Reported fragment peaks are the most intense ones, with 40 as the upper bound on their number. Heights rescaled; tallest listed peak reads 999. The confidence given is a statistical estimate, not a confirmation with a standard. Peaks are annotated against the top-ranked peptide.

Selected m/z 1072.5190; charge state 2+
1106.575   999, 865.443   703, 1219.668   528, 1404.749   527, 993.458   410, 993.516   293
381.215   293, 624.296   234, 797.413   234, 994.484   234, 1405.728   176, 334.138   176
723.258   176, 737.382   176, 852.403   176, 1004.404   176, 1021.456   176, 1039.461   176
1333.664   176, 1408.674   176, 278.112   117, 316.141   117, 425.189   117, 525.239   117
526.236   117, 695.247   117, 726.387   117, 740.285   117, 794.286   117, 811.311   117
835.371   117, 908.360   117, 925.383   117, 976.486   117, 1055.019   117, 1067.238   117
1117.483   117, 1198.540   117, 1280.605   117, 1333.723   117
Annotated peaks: 381.215 y3, 624.296 y5, 737.382 y6, 865.443 y8, 993.516 y9, 1106.575 y10, 1219.668 y11, 1333.723 y12, 1404.749 y13, 334.138 b3, 740.285 b6, 811.311 b7, 925.383 b8, 976.486 y9-NH3, 723.258 b6-NH3, 794.286 b7-NH3, 908.360 b8-NH3, 278.112 internal YN
Possible peptides:
1) GEFYNEANILQGAINEAYK - 0.99
Modifications: none
Monoisotopic mass: 2143.0222 Da
Precursor mass error: +0.6 ppm
Matched intensity: 59%
Measured neutral mass: 2143.023 Da
Order not shown by the fragments: G1-F3, Y4-E6, G12-A13, N15-E16, A17-K19

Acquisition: The sample: organism: Schwanniomyces etchellsii; strain: CECT 11406; material: yeast cells. Enzyme used for proteolysis: trypsin. These spectra were measured on TripleTOF 6600+.